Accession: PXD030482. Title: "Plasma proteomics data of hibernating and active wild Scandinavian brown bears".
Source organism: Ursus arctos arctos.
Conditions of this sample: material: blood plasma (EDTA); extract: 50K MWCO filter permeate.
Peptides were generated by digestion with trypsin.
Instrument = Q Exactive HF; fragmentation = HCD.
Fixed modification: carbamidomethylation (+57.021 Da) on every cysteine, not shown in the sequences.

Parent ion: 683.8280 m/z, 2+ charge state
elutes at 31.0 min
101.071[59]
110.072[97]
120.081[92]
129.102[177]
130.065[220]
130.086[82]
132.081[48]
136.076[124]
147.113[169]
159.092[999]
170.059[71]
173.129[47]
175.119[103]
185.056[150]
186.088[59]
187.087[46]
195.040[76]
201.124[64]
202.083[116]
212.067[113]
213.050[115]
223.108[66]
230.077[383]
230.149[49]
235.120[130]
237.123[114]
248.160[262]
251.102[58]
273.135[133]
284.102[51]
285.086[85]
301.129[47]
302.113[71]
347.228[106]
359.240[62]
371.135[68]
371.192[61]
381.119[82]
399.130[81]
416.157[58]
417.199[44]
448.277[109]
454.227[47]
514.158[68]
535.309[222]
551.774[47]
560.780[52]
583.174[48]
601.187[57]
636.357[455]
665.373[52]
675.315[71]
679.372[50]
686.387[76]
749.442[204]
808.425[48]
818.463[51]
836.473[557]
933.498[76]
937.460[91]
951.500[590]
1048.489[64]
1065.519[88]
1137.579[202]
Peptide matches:
#1 DNWDSLTSTVTK, 0.99
Molecular formula: C58H91N15O23
Theoretical neutral mass: 1365.6412 Da
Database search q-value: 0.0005
Neutral mass: 1365.641 Da
Residues the ladder does not order: D1-N2
Peak annotations: 147.113 -> y(1), 248.160 -> y(2), 347.228 -> y(3), 448.277 -> y(4), 535.309 -> y(5), 636.357 -> y(6), 749.442 -> y(7), 836.473 -> y(8), 951.500 -> y(9), 1137.579 -> y(10), 230.077 -> b(2), 416.157 -> b(3), 129.102 -> y(1)-H2O, 130.086 -> y(1)-NH3, 230.149 -> y(2)-H2O, 818.463 -> y(8)-H2O, 933.498 -> y(9)-H2O, 560.780 -> y(10)-NH3++, 212.067 -> b(2)-H2O, 213.050 -> b(2)-NH3, 399.130 -> b(3)-NH3, 514.158 -> b(4)-NH3, 601.187 -> b(5)-NH3, 202.083 -> a(2), 675.315 -> precursor-NH3++, 173.129 -> int. SL-CO, 201.124 -> int. SL, 273.135 -> int. NW-CO, 301.129 -> int. NW, 302.113 -> int. WD, 417.199 -> int. DSLT, 159.092 -> W immonium